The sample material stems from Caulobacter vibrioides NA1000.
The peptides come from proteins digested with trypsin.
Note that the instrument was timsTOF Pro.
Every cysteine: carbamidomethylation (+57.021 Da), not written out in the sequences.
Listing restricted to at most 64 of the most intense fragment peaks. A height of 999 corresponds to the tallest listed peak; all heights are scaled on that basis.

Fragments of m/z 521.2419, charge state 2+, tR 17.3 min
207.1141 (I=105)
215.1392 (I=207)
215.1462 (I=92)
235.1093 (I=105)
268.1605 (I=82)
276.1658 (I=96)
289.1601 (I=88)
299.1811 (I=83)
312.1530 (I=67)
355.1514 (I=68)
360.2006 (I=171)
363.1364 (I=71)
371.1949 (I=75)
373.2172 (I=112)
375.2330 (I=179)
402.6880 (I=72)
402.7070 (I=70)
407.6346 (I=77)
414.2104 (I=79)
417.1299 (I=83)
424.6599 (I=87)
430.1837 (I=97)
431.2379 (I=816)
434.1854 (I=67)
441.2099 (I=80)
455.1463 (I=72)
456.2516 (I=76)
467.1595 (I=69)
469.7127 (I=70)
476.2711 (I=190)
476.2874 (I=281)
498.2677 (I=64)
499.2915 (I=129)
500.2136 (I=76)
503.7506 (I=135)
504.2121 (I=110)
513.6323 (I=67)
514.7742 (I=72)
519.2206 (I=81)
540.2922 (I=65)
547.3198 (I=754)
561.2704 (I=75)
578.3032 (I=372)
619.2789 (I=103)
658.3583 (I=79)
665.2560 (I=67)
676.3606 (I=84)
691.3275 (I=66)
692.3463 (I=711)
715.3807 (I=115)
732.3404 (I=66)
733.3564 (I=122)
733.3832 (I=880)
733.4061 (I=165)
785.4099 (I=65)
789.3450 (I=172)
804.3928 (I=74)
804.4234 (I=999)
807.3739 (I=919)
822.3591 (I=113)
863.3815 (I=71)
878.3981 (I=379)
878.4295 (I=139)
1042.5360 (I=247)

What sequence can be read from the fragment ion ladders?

The neutral mass of the precursor (m/z 521.2419, 2+) is 1040.469 Da.

We read the y series from the C-terminus, starting from water plus a proton (19.018):
y2 289.1601: +270.1423 = a gap that may be N + R (this step gives no order)
y3 360.2006: +71.0405 = A
y4 431.2379: +71.0373 = A
y5 578.3032: +147.0653 = F
y6 692.3463: +114.0431 = N
y7 807.3739: +115.0276 = D
y8 878.3981: +71.0242 = A
The whole peptide (MH+) lies 163.08 above the last y ion, matching Y

Partial sequence: YADNFAA{270.1423}.

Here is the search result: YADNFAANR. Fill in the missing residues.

Gap 270.1423 -> NR (270.144)
Whole peptide: calculated 1040.468 Da, measured 1040.469.

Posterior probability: 99%
Peak assignments:
  289.16 y2
  360.20 y3
  431.24 y4
  578.30 y5
  692.35 y6
  807.37 y7
  878.40 y8
  235.11 b2
  414.21 y4-17
  561.27 y5-17
  665.26 b6-17
  207.11 a2